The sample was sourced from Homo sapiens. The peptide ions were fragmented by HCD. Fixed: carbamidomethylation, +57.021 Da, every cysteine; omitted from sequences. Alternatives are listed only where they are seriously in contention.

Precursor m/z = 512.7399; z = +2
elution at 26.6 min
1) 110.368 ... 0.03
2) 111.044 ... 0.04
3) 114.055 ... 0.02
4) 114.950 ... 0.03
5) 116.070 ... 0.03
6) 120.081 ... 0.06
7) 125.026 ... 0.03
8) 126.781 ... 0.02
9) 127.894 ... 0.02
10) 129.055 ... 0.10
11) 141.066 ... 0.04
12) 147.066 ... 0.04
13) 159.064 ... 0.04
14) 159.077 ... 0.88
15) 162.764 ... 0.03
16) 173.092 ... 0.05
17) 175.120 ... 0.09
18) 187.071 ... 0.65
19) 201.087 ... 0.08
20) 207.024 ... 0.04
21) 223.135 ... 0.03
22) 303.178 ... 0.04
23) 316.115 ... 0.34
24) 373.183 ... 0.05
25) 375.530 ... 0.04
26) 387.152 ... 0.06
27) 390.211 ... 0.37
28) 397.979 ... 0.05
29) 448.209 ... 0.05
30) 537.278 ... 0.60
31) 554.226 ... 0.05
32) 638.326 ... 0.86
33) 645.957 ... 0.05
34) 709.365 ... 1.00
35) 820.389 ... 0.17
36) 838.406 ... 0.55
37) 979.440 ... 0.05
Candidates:
1. DAEATFSQR (99%)
PTMs: none; Calculated monoisotopic mass: 1023.4621 Da; Bonds covered: 7 of 8; From protein: Oxytocin-neurophysin 1 (OXT, P01178); Species: Homo sapiens; Precursor neutral mass: 1023.465 Da; Stretches of unproven order: D1-A2
Interpreted peaks: 120.081 [immonium F] | 159.077 [a2] | 173.092 [internal AT] | 175.120 [y1] | 187.071 [b2] | 201.087 [internal AE] | 303.178 [y2] | 316.115 [b3] | 373.183 [y3-NH3] | 387.152 [b4] | 390.211 [y3] | 537.278 [y4] | 638.326 [y5] | 709.365 [y6] | 820.389 [y7-H2O] | 838.406 [y7]